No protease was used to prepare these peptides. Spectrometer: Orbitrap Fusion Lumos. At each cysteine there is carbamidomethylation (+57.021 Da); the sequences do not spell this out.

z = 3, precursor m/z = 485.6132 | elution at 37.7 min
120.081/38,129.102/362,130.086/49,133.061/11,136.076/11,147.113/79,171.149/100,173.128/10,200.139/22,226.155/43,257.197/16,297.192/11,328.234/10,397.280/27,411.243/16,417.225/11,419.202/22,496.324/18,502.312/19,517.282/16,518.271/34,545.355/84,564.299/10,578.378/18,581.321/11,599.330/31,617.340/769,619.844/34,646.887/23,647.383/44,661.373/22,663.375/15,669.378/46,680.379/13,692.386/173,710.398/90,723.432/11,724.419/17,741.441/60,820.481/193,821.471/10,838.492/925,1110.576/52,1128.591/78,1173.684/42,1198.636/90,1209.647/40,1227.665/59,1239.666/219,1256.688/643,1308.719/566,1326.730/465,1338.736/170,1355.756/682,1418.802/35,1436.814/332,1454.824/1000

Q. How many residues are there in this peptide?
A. Length: 11 residues.

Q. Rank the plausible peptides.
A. VVFRDPYRFKK
Confidence in the match: 99%

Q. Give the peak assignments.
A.
120.081 imm(F)
129.102 y1-H2O
130.086 y1-NH3
136.076 imm(Y)
147.113 y1
171.149 a2
257.197 y2-H2O
417.225 int PYR
419.202 int FRD
502.312 b4
517.282 b8++
518.271 int VFRD
578.378 y4
599.330 b5-H2O
617.340 b5
619.844 y9-H2O++
669.378 y10-H2O++
692.386 int PYRFK
724.419 y5-NH3
741.441 y5
821.471 y6-NH3
838.492 y6
1239.666 y9-NH3
1256.688 y9
1308.719 b10
1338.736 y10-NH3
1355.756 y10
1454.824 precursor

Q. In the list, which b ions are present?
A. b4, b5, b8 and b10.

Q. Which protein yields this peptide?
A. Large ribosomal subunit protein uL2 (RPL8, P62917), residues 61 to 71.

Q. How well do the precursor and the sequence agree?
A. The calculated m/z is 485.6137, so the error is -1.1 ppm.